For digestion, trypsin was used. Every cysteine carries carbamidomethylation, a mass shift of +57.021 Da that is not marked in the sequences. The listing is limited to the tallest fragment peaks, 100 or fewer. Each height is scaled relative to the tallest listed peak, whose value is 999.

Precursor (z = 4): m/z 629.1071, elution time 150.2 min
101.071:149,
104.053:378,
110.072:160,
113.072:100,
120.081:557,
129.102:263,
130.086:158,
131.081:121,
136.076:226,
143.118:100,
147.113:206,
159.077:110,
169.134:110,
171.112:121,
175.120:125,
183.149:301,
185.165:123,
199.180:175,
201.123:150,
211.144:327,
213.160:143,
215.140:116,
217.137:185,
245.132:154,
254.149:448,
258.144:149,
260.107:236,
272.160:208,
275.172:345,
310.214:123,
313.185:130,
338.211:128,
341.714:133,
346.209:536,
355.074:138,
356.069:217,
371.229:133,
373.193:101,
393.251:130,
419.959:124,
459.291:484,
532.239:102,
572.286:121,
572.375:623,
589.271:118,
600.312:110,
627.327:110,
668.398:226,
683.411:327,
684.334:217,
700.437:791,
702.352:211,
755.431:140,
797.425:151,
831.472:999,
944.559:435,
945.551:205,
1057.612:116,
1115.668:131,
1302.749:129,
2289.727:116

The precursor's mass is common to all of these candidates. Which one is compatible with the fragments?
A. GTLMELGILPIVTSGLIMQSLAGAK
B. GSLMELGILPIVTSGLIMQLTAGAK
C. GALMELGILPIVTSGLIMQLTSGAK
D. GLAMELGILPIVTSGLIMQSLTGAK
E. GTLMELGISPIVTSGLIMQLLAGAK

Answer: E

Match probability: 0.99
Peaks accounted for: {"101.071": "Imm-Q", "104.053": "Imm-M", "129.102": "y1-18", "130.086": "y1-17", "131.081": "a2", "143.118": "int(LG-28)", "147.113": "y1", "159.077": "b2", "171.112": "int(LG)", "183.149": "int(PI-28)", "185.165": "int(IV-28)", "201.123": "y2-17", "211.144": "int(PI)", "213.160": "int(IV)", "215.140": "int(TL)", "217.137": "int(LM-28)", "245.132": "int(LM)", "254.149": "b3-18", "258.144": "y3-17", "260.107": "int(MQ)", "272.160": "b3", "275.172": "y3", "310.214": "int(PIV)", "313.185": "int(LAGA)", "346.209": "y4", "371.229": "int(LGIS)", "373.193": "int(IMQ)", "459.291": "y5", "532.239": "b5", "572.375": "y6", "627.327": "b6-18", "683.411": "y7-17", "684.334": "b7-18", "700.437": "y7", "702.352": "b7", "797.425": "b8-18", "831.472": "y8", "944.559": "y9", "1302.749": "y13"}